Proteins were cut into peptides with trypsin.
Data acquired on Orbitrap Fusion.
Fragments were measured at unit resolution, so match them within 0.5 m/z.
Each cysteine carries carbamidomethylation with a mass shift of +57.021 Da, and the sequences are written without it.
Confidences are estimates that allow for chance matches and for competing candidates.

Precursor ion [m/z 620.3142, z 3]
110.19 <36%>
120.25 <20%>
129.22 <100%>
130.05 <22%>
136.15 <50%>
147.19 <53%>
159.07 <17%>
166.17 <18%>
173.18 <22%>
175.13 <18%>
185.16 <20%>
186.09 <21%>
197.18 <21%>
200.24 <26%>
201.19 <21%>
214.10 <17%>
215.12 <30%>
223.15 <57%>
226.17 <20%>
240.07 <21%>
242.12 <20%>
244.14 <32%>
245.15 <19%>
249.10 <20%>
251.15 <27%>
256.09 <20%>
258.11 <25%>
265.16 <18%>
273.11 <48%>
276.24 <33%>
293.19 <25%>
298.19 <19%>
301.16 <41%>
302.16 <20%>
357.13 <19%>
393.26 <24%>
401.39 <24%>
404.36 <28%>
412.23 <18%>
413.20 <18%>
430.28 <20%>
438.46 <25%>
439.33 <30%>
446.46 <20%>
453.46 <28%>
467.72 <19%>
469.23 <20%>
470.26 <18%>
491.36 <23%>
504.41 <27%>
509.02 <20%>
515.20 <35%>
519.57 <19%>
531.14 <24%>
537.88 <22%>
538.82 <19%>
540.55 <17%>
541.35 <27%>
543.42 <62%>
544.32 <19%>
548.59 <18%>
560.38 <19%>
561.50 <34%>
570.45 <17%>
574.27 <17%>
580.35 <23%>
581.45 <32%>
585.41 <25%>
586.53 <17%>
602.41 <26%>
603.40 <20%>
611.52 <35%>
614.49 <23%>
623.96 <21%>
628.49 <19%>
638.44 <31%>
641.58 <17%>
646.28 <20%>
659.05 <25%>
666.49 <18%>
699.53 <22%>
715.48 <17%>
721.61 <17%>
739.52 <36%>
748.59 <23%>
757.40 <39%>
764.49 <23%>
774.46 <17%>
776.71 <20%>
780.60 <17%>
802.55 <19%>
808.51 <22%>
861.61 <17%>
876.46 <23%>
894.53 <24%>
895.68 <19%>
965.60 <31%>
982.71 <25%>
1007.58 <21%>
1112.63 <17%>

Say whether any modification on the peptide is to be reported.
No, there is none to report.

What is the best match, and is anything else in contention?
HYEIPVILHTDHCPK
Estimated confidence: confident

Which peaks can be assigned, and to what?
y1 at 147.19 | y2 at 244.14 | y3 at 404.36 | y4 at 541.35 | y6 at 757.40 | y7 at 894.53 | y8 at 1007.58 | y8++ at 504.41 | y11++ at 659.05 | y12++ at 715.48 | y14++ at 861.61 | b2 at 301.16 | b3 at 430.28 | b6 at 739.52 | b8 at 965.60 | b10++ at 602.41 | b13++ at 808.51 | y1-H2O at 129.22 | b3-H2O at 412.23 | a2 at 273.11 | imm. H at 110.19 | imm. Y at 136.15

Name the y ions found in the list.
y1, y2, y3, y4, y6, y7, y8, y11, y12 and y14.

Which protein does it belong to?
Fructose-bisphosphate aldolase class 2 (fbaA, P57526), residues 99 to 113.

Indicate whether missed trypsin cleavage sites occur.
Zero.

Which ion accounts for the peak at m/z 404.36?
The ion at m/z 404.36 is y3, corresponding to the last 3 residues (CPK), charge 1+.